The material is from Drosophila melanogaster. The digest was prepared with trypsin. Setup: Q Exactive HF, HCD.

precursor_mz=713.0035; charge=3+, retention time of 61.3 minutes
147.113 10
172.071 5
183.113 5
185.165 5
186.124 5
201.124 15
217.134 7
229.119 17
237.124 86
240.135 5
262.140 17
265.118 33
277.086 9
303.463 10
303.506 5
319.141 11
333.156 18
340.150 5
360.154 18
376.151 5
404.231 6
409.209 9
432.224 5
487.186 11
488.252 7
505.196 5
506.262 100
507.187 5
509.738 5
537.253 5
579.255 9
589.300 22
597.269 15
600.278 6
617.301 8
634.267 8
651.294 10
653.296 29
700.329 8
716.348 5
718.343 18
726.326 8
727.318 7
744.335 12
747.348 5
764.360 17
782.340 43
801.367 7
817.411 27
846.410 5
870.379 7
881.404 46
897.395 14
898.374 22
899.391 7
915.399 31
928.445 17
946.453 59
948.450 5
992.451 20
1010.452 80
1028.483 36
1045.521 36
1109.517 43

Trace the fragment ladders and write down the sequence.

Precursor m/z 713.0035 at 3+ works out to 2135.989 Da neutral mass.

y series, C-terminal residue first, counted from water plus a proton (19.018):
y1 147.113: +128.095 = K
y2 262.140: +115.027 = D
y3 409.209: +147.069 = F
y4 506.262: +97.053 = P
y5 653.296: +147.034 = M(+15.99)
y6 782.340: +129.044 = E
y7 881.404: +99.064 = V
y8 1010.452: +129.048 = E
y9 1109.517: +99.065 = V
Remaining mass between the last y ion and MH+: 1027.48 = an open gap

b ladder as read from the N-terminus, with a proton (1.007) as the base:
b2 265.118: +264.111 = a gap, perhaps T + Y
b? 597.269: +332.151 = an open gap
b? 744.335: +147.066 = F
b? 915.399: +171.064 = a gap, perhaps G + N
b? 1028.483: +113.084 = L/I

These singly charged ions give only part of the sequence: (264.111 Da)(332.151 Da)F(171.064 Da)LVEVEM[Oxidation]PFDK. L stands for leucine or isoleucine, which have the same mass.

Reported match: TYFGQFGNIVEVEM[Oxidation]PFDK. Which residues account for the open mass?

264.111 = TY (calculated 264.111)
332.151 = FGQ (calculated 332.148)
171.064 = GN (calculated 171.064)
Whole peptide: calculated 2135.987 Da, measured 2135.989.

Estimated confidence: high
Labelled peaks: 147.11 y1 | 262.14 y2 | 409.21 y3 | 506.26 y4 | 653.30 y5 | 782.34 y6 | 881.40 y7 | 1010.45 y8 | 1109.52 y9 | 265.12 b2 | 597.27 b5 | 744.34 b6 | 915.40 b8 | 1028.48 b9 | 488.25 y4-H2O | 589.30 y5-CH4SO | 718.34 y6-CH4SO | 817.41 y7-CH4SO | 946.45 y8-CH4SO | 1045.52 y9-CH4SO | 579.26 b5-H2O | 726.33 b6-H2O | 897.40 b8-H2O | 898.37 b8-NH3 | 237.12 a2 | 172.07 GN internal | 201.12 VE-CO internal | 229.12 VE internal | 277.09 EM[Oxidation] internal | 319.14 FGN internal | 333.16 FGQ internal | 360.15 PFD internal | 376.15 VEM[Oxidation] internal | 432.22 FGNI internal | 505.20 EVEM[Oxidation] internal | 507.19 M[Oxidation]PFD internal